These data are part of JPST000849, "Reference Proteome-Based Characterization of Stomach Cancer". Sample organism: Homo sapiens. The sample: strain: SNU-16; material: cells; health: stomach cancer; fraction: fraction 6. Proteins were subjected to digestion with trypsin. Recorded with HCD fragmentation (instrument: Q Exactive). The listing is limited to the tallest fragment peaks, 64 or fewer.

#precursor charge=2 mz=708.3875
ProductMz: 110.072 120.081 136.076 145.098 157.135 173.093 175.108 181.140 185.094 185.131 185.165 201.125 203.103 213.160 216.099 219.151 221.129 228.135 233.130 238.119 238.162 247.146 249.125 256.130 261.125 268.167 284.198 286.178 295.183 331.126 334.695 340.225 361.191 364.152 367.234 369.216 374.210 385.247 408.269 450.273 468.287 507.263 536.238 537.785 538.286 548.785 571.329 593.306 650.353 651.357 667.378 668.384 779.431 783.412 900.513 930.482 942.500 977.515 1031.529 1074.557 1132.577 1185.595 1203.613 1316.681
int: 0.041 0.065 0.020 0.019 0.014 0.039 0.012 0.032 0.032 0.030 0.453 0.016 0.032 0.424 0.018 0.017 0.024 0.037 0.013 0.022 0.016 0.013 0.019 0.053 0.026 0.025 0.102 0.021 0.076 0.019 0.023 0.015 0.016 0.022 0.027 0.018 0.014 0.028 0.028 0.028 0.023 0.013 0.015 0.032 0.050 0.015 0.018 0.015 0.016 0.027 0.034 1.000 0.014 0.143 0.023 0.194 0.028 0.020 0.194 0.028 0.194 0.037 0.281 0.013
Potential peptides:
1. VLATTFDPYLGGR(+6.02) (high)
Theoretical neutral mass: 1414.7552 Da
Precursor mass error: +3.7 ppm
Intensity explained: 87%
Bond coverage: 11 of 12
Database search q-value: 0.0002
Protein match: Heat shock 70 kDa protein 4L (HSPA4L, O95757)
Location: 222-234
Organism: Homo sapiens
Precursor neutral mass: 1414.760 Da
Explained peaks: immonium F (120.081); immonium Y (136.076); internal AT-CO (145.098); internal LA-CO (157.135); internal AT (173.093); internal TT-CO (175.108); y1 (181.140); internal TT-H2O (185.094); internal LA (185.131); a2 (185.165); internal TT (203.103); b2 (213.160); internal TF-CO (221.129); internal LGG (228.135); internal PY-CO (233.130); y2 (238.162); internal TF (249.125); internal PY (261.125); internal LAT-H2O (268.167); b3 (284.198); internal LAT (286.178); y3 (295.183); y6++ (334.695); internal TFD (364.152); b4-H2O (367.234); internal PYL (374.210); b4 (385.247); y4 (408.269); b5-H2O (468.287); y9-H2O++ (507.263); y5 (571.329); y11-H2O++ (593.306); y6-NH3 (651.357); y6 (668.384); y7 (783.412); y8 (930.482); y9 (1031.529); y10 (1132.577); y11-H2O (1185.595); y11 (1203.613)